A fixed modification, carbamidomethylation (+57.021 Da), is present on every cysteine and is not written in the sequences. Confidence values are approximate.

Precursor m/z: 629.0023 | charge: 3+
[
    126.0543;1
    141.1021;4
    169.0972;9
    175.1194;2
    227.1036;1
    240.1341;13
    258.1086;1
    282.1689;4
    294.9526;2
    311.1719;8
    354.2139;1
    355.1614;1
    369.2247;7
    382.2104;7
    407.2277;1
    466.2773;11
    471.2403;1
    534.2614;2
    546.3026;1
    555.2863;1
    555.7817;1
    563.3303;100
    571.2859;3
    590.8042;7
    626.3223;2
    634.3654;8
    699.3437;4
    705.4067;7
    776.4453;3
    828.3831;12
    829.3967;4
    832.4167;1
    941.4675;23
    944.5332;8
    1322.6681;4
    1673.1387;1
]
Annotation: 175.1194 (y1 +R); 369.2247 (y3 +PP); 466.2773 (y4 +P); 563.3303 (y5 +P); 282.1689 (y5(2+)); 634.3654 (y6 +A); 705.4067 (y7 +A); 776.4453 (y8 +A); 944.5332 (y10 +PA); 571.2859 (b5); 699.3437 (b6 +Q); 828.3831 (b7 +E); 941.4675 (b8 +L); 471.2403 (b8(2+)); 555.2863 (b10(2+) +PA); 590.8042 (b11(2+) +A); 626.3223 (b12(2+) +A); 1322.6681 (b13 +A); 546.3026 (y5-17); 141.1021 (internal-PA-28); 169.0972 (internal-PA); 227.1036 (internal-PE); 240.1341 (internal-PAA); 258.1086 (internal-EQ); 311.1719 (internal-PAAA); 355.1614 (internal-PEQ); 382.2104 (internal-PAAAA)
Best candidate: RTSPEQELPAAAAPPPPR
Estimated confidence: very high
Modifications: none
Elemental formula: C82H133N25O26
Explained intensity: 94%
Backbone bonds with an ion: 11 of 17
Species: Homo sapiens

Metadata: The specimen is from Homo sapiens. Precursor fragmentation: HCD.